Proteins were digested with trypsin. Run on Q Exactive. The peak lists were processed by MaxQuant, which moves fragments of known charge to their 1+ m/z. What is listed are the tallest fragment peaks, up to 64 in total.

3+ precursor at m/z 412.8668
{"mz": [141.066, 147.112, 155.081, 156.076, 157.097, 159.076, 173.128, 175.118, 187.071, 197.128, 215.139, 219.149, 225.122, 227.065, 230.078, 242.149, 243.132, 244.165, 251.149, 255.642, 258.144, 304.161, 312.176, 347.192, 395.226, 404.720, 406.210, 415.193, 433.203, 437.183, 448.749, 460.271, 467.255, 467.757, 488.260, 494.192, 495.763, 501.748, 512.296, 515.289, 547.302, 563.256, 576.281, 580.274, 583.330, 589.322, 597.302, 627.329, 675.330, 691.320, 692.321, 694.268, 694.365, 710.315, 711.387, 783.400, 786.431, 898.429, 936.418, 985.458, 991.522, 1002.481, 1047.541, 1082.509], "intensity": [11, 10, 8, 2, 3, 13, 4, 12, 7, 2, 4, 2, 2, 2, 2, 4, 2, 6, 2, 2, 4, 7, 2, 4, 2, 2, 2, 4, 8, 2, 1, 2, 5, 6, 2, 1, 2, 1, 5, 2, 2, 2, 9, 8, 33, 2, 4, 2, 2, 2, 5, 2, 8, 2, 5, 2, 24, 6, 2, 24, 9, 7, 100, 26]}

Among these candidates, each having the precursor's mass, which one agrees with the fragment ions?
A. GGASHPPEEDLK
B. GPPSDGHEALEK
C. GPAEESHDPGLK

Result: B, GPPSDGHEALEK. Matches among the b and y ions: 1 for A, 8 for B and 3 for C.

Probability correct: 0.98
Peak assignments: 147.112 y(1), 155.081 b(2), 258.144 y(2)-H2O, 460.271 y(4), 589.322 y(5), 783.400 y(7), 898.429 y(8), 985.458 y(9), 1082.509 y(10)